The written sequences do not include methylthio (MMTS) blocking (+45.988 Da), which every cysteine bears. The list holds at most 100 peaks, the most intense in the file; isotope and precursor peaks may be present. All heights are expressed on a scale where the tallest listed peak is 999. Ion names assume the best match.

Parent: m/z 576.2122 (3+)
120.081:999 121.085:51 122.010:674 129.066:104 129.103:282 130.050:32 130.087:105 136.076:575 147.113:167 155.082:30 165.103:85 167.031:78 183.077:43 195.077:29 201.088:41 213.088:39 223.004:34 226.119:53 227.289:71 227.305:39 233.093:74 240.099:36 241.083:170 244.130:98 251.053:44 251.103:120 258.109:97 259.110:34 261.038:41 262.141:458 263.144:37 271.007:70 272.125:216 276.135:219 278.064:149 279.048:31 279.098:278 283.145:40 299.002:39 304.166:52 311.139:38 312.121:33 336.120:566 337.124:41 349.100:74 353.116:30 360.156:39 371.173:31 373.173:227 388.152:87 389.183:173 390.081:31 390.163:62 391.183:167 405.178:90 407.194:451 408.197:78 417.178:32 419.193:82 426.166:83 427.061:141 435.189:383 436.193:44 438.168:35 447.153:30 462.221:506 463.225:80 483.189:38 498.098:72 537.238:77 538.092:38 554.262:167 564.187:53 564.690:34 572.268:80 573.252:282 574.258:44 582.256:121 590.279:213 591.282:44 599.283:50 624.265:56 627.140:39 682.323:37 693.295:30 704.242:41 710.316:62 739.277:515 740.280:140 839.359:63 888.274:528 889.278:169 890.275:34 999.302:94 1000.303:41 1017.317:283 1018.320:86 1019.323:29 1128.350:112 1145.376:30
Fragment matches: 147.113 [y1 +K]; 262.141 [y2 +D]; 391.183 [y3 +E]; 462.221 [y4 +A]; 590.279 [y5 +Q]; 739.277 [y6 +C]; 888.274 [y7 +C]; 1017.317 [y8 +E]; 1145.376 [y9 +Q]; 279.098 [b2 +YN[Deamidated]]; 336.120 [b3 +G]; 435.189 [b4 +V]; 582.256 [b5 +F]; 710.316 [b6 +Q]; 839.359 [b7 +E]; 129.103 [y1-H2O]; 130.087 [y1-NH3]; 244.130 [y2-H2O]; 373.173 [y3-H2O]; 572.268 [y5-H2O]; 573.252 [y5-NH3]; 999.302 [y8-H2O]; 1128.350 [y9-NH3]; 564.187 [y9-H2O²⁺]; 417.178 [b4-H2O]; 693.295 [b6-NH3]; 251.103 [a2]; 407.194 [a4]; 554.262 [a5]; 682.323 [a6]; 183.077 [AE-H2O internal]; 201.088 [AE internal]; 240.099 [QE-H2O internal]; 251.053 [EC-CO internal]; 258.109 [QE internal]; 261.038 [EC-H2O internal]; 271.007 [CC-CO internal]; 272.125 [N[Deamidated]GV internal]; 276.135 [FQ internal]; 278.064 [CQ internal]; 279.048 [EC internal]; 299.002 [CC internal]; 304.166 [GVF internal]; 349.100 [CQA internal]; 405.178 [FQE internal]; 419.193 [N[Deamidated]GVF internal]; 427.061 [CCQ internal]; 498.098 [CCQA internal]; 120.081 [imm F]; 136.076 [imm Y]; 121.085 [imm F isotope]; 263.144 [y2 isotope]; 337.124 [b3 isotope]; 408.197 [a4 isotope]; 436.193 [b4 isotope]; 463.225 [y4 isotope]; 564.690 [y9-H2O²⁺ isotope]; 574.258 [y5-NH3 isotope]; 591.282 [y5 isotope]; 740.280 [y6 isotope]; 889.278 [y7 isotope]; 890.275 [y7 2nd isotope]; 1000.303 [y8-H2O isotope]; 1018.320 [y8 isotope]; 1019.323 [y8 2nd isotope]
Best candidate: YN[Deamidated]GVFQECCQAEDK
Certainty: 98%
Competing matches: nothing close
Modified residues: deamidation on N2
Molecular formula: C70H103N17O26S4
Mass error: +0.3 ppm
Share of listed intensity explained: 80%
Backbone bonds with an ion: 12 of 13
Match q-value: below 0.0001
Organism: Bos taurus

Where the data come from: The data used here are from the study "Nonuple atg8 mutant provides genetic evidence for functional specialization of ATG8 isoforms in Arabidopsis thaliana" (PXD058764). The sample was prepared from Arabidopsis thaliana. Peptides were generated by digestion with trypsin. Spectra were acquired by HCD fragmentation; the instrument was Orbitrap Exploris 480.